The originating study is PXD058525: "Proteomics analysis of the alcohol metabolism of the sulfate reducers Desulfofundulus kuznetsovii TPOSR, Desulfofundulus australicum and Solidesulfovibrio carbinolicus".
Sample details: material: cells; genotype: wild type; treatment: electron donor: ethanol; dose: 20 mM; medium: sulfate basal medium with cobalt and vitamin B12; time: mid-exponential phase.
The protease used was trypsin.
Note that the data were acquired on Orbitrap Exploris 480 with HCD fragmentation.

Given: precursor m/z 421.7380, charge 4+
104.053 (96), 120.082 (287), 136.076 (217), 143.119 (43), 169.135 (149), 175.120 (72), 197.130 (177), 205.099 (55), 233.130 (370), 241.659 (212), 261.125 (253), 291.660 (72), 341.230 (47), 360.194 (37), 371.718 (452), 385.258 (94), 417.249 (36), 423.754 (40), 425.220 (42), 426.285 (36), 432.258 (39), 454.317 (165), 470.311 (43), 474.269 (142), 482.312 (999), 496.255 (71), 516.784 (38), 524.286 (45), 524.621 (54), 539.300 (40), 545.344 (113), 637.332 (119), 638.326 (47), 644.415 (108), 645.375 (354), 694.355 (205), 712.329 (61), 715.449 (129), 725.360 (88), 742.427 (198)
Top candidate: LGRVPEADMAVIREK
How sure: probable, 90%
Next best: -
PTMs: none; Theoretical neutral mass: 1682.9138 Da; Error: +5.4 ppm; From protein: Adenylosuccinate lyase (C3Y92_19930, A0A4P6HRR1); Residues: 37-51
Peaks accounted for:
432.26 y3
545.34 y4
644.42 y5
715.45 y6
423.75 y7++
516.78 y9++
524.29 y14+++
426.29 b4
143.12 a2
104.05 immonium M
524.62 y14+++ iso1
Looks chimeric with: VPYPPLR/2 at m/z 421.25, with y1 175.12, b2 197.13, b3 360.19, y3 385.26, y4 482.31, y5 645.38, y6 742.43